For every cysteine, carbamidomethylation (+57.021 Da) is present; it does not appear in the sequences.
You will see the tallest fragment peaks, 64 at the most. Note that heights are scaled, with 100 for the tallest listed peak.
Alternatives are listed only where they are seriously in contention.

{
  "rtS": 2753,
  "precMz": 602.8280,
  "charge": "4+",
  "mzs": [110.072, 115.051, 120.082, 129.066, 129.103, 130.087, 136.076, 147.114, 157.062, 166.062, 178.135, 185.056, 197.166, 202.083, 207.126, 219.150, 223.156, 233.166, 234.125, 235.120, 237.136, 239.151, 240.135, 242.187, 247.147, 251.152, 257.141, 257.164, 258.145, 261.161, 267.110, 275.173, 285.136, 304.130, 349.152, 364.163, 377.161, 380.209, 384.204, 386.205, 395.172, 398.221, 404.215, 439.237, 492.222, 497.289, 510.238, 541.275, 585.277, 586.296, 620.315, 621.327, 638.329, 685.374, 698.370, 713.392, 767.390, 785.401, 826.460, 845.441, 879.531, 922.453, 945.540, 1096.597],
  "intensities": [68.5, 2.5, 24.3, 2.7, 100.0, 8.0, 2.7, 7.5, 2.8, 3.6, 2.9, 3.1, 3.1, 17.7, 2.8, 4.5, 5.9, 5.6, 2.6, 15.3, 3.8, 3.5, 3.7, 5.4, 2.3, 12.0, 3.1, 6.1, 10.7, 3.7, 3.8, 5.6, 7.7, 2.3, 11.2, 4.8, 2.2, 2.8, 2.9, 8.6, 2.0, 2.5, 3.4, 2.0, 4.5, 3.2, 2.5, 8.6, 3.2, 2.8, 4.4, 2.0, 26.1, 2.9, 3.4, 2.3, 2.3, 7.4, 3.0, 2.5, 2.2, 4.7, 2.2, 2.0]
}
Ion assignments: 147.114 y1, 275.173 y2, 404.215 y3, 541.275 y4, 638.329 y5, 785.401 y6, 922.453 y7, 242.187 b2, 826.460 b7, 129.103 y1-18, 130.087 y1-17, 257.164 y2-18, 258.145 y2-17, 386.205 y3-18, 620.315 y5-18, 767.390 y6-18, 202.083 int(SN), 207.126 int(PH-28), 219.150 int(FV-28), 223.156 int(HL-28), 233.166 int(LF-28), 235.120 int(PH), 237.136 int(VH), 247.147 int(FV), 251.152 int(HL), 257.141 int(HF-28), 261.161 int(LF), 267.110 int(HE), 285.136 int(HF), 349.152 int(SNF), 364.163 int(PHE), 377.161 int(HEQ-18), 384.204 int(FVH), 395.172 int(HEQ), 398.221 int(HLF), 492.222 int(PHEQ), 497.289 int(FVHL), 110.072 immonium H, 120.082 immonium F
Candidate: LKSNFVHLFVSTLHFPHEQK
Probability correct: 90%
Mods: none
Calculated monoisotopic mass: 2407.2801 Da
Precursor error: +1.2 ppm
Bonds covered: 9 of 19
Source protein: Torsin-1B (TOR1B, O14657)
Protein positions: 131-150
Taxon: Homo sapiens
Precursor neutral mass: 2407.283 Da
Stretches of unproven order: L1-K2, S3-H7, L8-L13

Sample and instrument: Taxonomy: Homo sapiens. Fragmentation | HCD.